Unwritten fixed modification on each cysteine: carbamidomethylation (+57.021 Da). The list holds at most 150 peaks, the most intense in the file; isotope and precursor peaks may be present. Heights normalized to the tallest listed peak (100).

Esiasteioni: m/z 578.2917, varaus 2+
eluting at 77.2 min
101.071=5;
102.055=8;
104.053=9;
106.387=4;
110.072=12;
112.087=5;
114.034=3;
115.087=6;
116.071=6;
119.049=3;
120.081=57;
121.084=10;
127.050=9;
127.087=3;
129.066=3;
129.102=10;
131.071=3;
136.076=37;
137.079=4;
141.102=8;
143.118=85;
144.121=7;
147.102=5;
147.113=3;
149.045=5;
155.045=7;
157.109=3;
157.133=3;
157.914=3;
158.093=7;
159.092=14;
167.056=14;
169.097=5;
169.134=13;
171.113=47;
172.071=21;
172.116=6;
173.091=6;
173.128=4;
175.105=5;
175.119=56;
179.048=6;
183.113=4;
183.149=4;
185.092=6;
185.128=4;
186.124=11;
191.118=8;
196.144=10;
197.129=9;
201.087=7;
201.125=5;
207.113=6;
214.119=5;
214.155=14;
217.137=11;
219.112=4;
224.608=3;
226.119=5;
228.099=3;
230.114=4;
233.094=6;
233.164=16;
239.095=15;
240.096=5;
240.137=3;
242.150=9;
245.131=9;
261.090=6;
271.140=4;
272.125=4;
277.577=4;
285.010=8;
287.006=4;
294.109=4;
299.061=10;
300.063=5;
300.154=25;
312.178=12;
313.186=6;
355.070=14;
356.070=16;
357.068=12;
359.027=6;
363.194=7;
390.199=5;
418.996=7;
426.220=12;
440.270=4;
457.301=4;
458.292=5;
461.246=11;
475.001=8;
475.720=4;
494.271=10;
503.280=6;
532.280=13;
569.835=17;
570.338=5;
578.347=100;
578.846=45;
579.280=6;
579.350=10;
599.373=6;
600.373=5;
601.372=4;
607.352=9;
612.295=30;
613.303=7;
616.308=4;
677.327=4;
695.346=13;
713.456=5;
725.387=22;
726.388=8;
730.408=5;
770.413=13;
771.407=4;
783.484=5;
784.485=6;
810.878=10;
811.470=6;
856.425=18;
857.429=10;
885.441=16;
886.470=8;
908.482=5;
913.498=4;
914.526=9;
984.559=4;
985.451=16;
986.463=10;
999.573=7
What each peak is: 143.118 a_2, 175.119 y_1, 171.113 b_2, 612.295 y_4, 300.154 b_3, 725.387 y_5, 856.425 y_6, 159.092 W immonium, 426.220 y_3, 110.072 H immonium, 312.178 y_2, 857.429 y_6 isotope, 104.053 M immonium, 102.055 E immonium, 726.388 y_5 isotope, 613.303 y_4 isotope, 144.121 a_2 isotope, 158.093 y_1-17, 363.194 y_5^2, 172.116 b_2 isotope, 112.087 R-17 immonium, 157.109 y_1-18
Candidate peptides:
  GIEMLWNHR (prob. 0.99)
Molecular formula: C51H78N16O13S
Theoretical neutral mass: 1154.5655 Da
Mass error: +2.9 ppm
Matched intensity: 29%
Bond coverage: 7 of 8
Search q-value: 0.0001
Protein match: Dynein regulatory complex subunit 7 (CHLRE_14g612700v5, A0A2K3CXC4)
Protein's organism: Chlamydomonas reinhardtii

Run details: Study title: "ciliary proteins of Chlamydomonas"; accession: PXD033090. The specimen is from Chlamydomonas reinhardtii. Sample conditions: strain: 21gr (CC-1690, mt+); genotype: wild type; material: cilia. The digesting enzyme was trypsin. Fragmentation: HCD; instrument: Q Exactive HF.